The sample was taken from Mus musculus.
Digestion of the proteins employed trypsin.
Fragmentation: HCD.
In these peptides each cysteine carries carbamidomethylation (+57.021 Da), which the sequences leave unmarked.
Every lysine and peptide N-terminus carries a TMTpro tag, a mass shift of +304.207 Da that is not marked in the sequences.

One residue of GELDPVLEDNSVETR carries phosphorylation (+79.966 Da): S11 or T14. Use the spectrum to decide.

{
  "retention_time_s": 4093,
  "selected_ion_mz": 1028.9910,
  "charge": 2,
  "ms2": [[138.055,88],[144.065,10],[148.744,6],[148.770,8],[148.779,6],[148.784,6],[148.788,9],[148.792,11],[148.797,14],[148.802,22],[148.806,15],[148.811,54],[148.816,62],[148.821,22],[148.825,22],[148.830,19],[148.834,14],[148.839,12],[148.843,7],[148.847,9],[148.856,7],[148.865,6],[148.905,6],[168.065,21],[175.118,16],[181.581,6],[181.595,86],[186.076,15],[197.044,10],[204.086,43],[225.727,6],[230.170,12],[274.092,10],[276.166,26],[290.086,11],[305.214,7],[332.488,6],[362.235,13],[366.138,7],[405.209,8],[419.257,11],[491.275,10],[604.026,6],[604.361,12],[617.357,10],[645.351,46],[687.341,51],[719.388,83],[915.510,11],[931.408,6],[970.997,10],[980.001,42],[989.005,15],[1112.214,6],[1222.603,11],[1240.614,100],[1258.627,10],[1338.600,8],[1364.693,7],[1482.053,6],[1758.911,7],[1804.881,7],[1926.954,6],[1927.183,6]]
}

The ion evidence from y2 at 276.166 and y3 at 405.209 matches a modified S11 and not a modification on T14. The modification lies on S11, hence GELDPVLEDNS(+79.97)VETR.

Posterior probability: 99%
Marked peaks:
m/z 175.118: y1
m/z 276.166: y2
m/z 305.214: cleaved tag
m/z 362.235: b1
m/z 405.209: y3
m/z 491.275: b2
m/z 604.361: b3
m/z 687.341: y6-H3PO4
m/z 719.388: b4
m/z 915.510: b6
m/z 931.408: y8-H3PO4
m/z 980.001: precursor-H3PO4++
m/z 1240.614: y11-H3PO4
m/z 1338.600: y11